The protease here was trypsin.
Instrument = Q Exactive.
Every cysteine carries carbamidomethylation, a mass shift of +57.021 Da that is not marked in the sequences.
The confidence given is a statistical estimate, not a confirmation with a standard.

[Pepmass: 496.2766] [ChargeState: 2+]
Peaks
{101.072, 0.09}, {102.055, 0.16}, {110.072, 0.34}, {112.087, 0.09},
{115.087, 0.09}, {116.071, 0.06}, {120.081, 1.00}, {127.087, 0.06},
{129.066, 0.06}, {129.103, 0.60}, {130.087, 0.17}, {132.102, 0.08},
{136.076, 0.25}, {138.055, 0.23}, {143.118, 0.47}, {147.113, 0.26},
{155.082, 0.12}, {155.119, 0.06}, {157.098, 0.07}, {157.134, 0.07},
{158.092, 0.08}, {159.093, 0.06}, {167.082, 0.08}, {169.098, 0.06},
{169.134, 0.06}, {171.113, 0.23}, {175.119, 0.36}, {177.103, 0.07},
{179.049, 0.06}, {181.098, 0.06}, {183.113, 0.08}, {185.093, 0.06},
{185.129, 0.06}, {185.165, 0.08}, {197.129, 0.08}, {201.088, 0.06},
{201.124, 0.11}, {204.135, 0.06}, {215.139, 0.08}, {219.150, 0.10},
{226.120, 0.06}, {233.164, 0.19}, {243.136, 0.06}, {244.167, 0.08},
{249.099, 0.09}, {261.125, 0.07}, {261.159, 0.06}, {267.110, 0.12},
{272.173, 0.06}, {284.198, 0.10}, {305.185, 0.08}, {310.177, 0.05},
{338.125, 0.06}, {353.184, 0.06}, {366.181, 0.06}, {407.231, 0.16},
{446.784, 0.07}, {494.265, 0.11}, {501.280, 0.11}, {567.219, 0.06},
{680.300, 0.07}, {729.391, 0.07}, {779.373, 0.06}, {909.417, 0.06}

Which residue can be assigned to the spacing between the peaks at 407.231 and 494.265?
The separation is 87.034, consistent with serine (S) at residue mass 87.032.

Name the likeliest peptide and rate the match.
  GLEVVSPYK (prob. 99%)

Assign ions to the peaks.
102.055 (imm. E) | 129.103 (y_1-H2O) | 130.087 (y_1-NH3) | 136.076 (imm. Y) | 143.118 (a_2) | 147.113 (y_1) | 171.113 (b_2) | 310.177 (y_2) | 407.231 (y_3) | 494.265 (y_4)

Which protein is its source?
Protein disulfide-isomerase (NCU09223, Q7S399), residues 102 to 110.

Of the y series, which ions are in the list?
y1, y2, y3 and y4.